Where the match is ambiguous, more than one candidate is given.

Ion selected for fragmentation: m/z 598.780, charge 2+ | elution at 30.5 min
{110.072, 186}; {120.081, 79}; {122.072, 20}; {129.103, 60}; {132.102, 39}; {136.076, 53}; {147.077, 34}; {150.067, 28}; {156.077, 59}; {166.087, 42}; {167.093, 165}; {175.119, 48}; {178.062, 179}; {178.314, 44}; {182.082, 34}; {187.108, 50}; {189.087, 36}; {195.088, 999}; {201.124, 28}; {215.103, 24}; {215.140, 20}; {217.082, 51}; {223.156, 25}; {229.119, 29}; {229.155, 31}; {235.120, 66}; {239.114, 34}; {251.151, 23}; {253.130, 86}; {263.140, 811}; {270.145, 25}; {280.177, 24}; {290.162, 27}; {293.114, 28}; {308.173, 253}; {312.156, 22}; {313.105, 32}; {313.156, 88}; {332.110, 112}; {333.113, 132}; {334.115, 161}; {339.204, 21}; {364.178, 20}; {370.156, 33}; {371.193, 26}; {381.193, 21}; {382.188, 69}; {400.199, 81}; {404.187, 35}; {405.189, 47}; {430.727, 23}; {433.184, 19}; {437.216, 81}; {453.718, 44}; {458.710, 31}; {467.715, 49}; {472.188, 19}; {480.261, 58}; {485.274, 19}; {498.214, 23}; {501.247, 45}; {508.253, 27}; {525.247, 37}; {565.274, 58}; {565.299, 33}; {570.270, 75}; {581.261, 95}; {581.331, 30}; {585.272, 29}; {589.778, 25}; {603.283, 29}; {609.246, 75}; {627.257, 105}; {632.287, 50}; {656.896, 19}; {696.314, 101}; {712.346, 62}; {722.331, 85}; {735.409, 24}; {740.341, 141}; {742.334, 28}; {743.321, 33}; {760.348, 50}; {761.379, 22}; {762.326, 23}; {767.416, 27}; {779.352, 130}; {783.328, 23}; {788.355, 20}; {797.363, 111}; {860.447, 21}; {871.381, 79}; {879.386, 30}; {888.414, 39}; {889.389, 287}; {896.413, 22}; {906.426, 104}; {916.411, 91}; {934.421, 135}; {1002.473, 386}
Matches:
  GHIEQMTHPF (almost certain)
Modified residues: none | Explained intensity: 63% | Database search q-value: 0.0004 | Protein: Low-density lipoprotein receptor-related protein 2 (LRP2, P98164) | Protein positions: 908-917 | Species: Homo sapiens | Measured neutral mass: 1195.545 Da | Order not shown by the fragments: none
Annotated peaks: 195.09 -> b2, 263.14 -> y2, 1002.47 -> y8, 889.39 -> y7, 308.17 -> b3, 110.07 -> Imm-H, 167.09 -> a2, 934.42 -> b8, 779.35 -> b7-H2O, 797.36 -> b7, 906.43 -> a8, 696.31 -> b6, 916.41 -> b8-H2O, 437.22 -> b4, 400.20 -> y3, 871.38 -> y7-H2O, 120.08 -> Imm-F, 570.27 -> y9++, 382.19 -> y3-H2O, 235.12 -> internal HP, 565.27 -> b5, 760.35 -> y6, 632.29 -> y5, 467.72 -> b8++, 501.25 -> y4, 166.09 -> y1, 239.11 -> internal TH, 743.32 -> y6-NH3, 370.16 -> internal MTH, 458.71 -> b8-H2O++, 742.33 -> y6-H2O, 290.16 -> b3-H2O, 508.25 -> internal HIEQ, 371.19 -> internal IEQ, 223.16 -> internal HI-CO, 589.78 -> p-H2O++, 280.18 -> a3, 251.15 -> internal HI, 498.21 -> internal QMTH

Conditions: Derived from Homo sapiens. Sample conditions: method: Orbitrap Fusion Lumos, chymotrypsin digest, EThcD. Proteolysis: chymotrypsin. The method of fragmentation was HCD.